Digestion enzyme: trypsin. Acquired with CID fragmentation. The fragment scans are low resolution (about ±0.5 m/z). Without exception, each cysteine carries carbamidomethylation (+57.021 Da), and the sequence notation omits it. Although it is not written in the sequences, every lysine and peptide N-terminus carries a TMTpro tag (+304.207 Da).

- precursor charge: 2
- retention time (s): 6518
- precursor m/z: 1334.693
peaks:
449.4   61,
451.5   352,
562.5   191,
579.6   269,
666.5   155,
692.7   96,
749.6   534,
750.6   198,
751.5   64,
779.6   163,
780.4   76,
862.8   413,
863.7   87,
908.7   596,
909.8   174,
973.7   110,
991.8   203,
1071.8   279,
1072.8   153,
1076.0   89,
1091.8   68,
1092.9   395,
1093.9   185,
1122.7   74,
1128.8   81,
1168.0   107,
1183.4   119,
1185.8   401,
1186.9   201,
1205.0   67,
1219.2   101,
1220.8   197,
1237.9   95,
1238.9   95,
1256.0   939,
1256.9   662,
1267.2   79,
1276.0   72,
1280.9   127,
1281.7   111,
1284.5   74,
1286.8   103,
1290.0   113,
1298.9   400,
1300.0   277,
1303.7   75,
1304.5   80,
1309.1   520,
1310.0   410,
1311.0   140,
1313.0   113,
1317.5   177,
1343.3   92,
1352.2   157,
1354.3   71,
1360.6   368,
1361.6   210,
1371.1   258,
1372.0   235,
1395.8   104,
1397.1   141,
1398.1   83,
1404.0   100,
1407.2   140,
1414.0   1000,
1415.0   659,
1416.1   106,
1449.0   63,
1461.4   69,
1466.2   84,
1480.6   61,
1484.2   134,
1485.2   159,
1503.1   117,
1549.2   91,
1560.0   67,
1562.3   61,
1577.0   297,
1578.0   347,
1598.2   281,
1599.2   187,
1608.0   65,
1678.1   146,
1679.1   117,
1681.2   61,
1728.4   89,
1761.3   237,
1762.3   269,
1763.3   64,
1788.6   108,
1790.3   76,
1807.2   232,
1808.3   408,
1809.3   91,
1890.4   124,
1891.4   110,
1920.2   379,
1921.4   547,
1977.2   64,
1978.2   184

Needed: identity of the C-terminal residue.
K, that is, lysine.

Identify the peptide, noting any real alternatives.
  GSCGLEYNLDYTELGLQK: 99%

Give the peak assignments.
b2 at 449.4 | y1 at 451.5 | y2-NH3 at 562.5 | y2 at 579.6 | b4 at 666.5 | y3 at 692.7 | y4 at 749.6 | y4 iso1 at 750.6 | b5 at 779.6 | b5 iso1 at 780.4 | y5 at 862.8 | y5 iso1 at 863.7 | b6 at 908.7 | b6 iso1 at 909.8 | y6 at 991.8 | b7 at 1071.8 | b7 iso1 at 1072.8 | y7 at 1092.9 | y7 iso1 at 1093.9 | b8 at 1185.8 | b8 iso1 at 1186.9 | y8-H2O at 1237.9 | y8-NH3 at 1238.9 | y8 at 1256.0 | y8 iso1 at 1256.9 | b9-H2O at 1280.9 | b9-H2O iso1 at 1281.7 | b9 at 1298.9 | b9 iso1 at 1300.0 | y9 at 1371.1 | y9 iso1 at 1372.0 | b10-H2O at 1395.8 | b10 at 1414.0 | b10 iso1 at 1415.0 | y10 at 1484.2 | b11-NH3 at 1560.0 | b11 at 1577.0 | b11 iso1 at 1578.0 | y11 at 1598.2 | y11 iso1 at 1599.2 | b12 at 1678.1 | b12 iso1 at 1679.1 | b13 at 1807.2 | b14 at 1920.2 | b14 iso1 at 1921.4 | b15 at 1977.2